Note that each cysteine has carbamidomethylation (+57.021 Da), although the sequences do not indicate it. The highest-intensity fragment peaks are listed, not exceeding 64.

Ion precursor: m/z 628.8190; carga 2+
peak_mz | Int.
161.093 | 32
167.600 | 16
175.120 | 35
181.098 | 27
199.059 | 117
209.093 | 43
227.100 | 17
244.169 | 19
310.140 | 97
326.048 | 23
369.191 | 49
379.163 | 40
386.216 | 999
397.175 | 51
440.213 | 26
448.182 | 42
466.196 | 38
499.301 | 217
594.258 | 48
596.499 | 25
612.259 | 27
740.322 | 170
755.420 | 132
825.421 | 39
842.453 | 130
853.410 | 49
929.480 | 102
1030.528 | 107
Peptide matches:
* EPTSSQQIPNR, 0.99
Theoretical neutral mass: 1255.6157 Da
Protein: Probable methyltransferase-like protein 25 (METTL25, Q8N6Q8)
Protein's organism: Homo sapiens
Stretches of unproven order: E1-P2, P9-N10
Fragment ions: 175.120 is y1, 209.093 is b2-H2O, 227.100 is b2, 310.140 is b3-H2O, 369.191 is y3-NH3, 386.216 is y3, 397.175 is b4-H2O, 499.301 is y4, 612.259 is b6-H2O, 740.322 is b7-H2O, 755.420 is y6, 825.421 is y7-NH3, 842.453 is y7, 853.410 is b8-H2O, 929.480 is y8, 1030.528 is y9

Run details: The sample is from Homo sapiens. Ions fragmented via HCD.